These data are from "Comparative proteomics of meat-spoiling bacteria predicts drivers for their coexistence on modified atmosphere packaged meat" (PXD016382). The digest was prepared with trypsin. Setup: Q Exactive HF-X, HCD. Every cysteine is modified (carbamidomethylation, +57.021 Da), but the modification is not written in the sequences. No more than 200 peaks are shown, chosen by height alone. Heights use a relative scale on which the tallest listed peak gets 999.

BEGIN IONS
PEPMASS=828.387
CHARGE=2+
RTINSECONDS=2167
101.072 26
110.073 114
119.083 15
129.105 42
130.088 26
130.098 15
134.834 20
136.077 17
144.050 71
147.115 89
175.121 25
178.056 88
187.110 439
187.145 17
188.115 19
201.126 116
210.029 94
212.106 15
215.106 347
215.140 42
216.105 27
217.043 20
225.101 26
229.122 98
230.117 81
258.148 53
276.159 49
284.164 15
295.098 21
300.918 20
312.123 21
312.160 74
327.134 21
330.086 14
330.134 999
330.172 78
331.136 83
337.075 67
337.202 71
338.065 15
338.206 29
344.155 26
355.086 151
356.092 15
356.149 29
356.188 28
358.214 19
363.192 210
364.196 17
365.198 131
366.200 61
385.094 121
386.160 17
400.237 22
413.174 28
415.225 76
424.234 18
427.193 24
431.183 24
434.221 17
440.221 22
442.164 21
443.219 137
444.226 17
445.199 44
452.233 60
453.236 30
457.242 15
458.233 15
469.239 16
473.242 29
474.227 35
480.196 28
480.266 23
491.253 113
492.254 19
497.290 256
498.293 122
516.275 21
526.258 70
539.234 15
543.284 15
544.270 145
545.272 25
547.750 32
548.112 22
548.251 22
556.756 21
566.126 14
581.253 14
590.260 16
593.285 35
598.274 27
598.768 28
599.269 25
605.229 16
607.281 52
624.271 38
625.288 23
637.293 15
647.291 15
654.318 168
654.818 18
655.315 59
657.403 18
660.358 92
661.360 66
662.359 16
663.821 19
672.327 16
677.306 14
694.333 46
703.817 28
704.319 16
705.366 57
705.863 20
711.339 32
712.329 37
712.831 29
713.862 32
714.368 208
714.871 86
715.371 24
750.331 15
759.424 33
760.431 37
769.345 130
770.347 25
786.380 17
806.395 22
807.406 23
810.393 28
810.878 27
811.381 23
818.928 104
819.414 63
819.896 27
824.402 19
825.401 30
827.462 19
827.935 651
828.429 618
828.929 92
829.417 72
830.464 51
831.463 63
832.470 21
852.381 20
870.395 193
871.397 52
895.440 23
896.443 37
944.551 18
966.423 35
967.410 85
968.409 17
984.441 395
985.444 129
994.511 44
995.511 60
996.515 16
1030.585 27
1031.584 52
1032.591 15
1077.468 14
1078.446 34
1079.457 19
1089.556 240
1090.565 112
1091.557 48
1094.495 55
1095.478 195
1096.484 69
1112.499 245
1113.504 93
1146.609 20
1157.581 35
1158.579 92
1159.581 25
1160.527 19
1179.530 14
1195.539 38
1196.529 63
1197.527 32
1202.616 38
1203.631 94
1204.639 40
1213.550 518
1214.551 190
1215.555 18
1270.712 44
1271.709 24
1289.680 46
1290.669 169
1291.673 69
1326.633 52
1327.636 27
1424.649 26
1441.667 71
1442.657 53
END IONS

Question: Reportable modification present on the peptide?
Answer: No, none to report.

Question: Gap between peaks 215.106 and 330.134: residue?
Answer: With a residue mass of 115.027, aspartate (D) matches the gap of 115.028.

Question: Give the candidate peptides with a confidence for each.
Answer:
1) DVDLTQNTDYQSEK (99%)

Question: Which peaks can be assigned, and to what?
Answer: 147.115: y1, 276.159: y2, 363.192: y3, 491.253: y4, 654.318: y5, 769.345: y6, 870.395: y7, 984.441: y8, 1112.499: y9, 556.756: y9++, 1213.550: y10, 607.281: y10++, 1326.633: y11, 663.821: y11++, 1441.667: y12, 215.106: b2, 330.134: b3, 443.219: b4, 544.270: b5, 672.327: b6, 786.380: b7, 129.105: y1-H2O, 130.088: y1-NH3, 258.148: y2-H2O, 473.242: y4-H2O, 474.227: y4-NH3, 637.293: y5-NH3, 852.381: y7-H2O, 427.193: y7-NH3++, 966.423: y8-H2O, 967.410: y8-NH3, 1094.495: y9-H2O, 1095.478: y9-NH3, 547.750: y9-H2O++, 1195.539: y10-H2O, 1196.529: y10-NH3, 598.274: y10-H2O++, 598.768: y10-NH3++, 1424.649: y12-NH3, 712.329: y12-H2O++, 312.123: b3-H2O, 526.258: b5-H2O, 187.110: a2, 415.225: a4, 516.275: a5, 187.145: internal LT-CO, 201.126: internal DL-CO, 212.106: internal TQ-H2O, 215.140: internal LT, 229.122: internal DL, 230.117: internal TQ, 312.160: internal DLT-H2O, 330.172: internal DLT, 458.233: internal DLTQ, 101.072: immonium Q, 136.077: immonium Y, 188.115: a2 isotope, 331.136: b3 isotope, 364.196: y3 isotope, 444.226: b4 isotope, 492.254: y4 isotope, 545.272: b5 isotope, 548.251: y9-H2O++ isotope, 599.269: y10-NH3++ isotope, 712.831: y12-H2O++ isotope, 770.347: y6 isotope, 871.397: y7 isotope, 968.409: y8-NH3 isotope, 985.444: y8 isotope, 1096.484: y9-NH3 isotope, 1113.504: y9 isotope, 1197.527: y10-NH3 isotope, 1214.551: y10 isotope, 1215.555: y10 2nd isotope, 1327.636: y11 isotope
Another precursor seems to contribute: AGVHSGDSIAVYPPQR [z=2] - 175.121: y1, 365.198: b4, 400.237: y3, 452.233: b5, 497.290: y4, 660.358: y5, 759.424: y6, 824.402: b9, 830.464: y7, 895.440: b10, 994.511: b11, 1030.585: y9, 1157.581: b12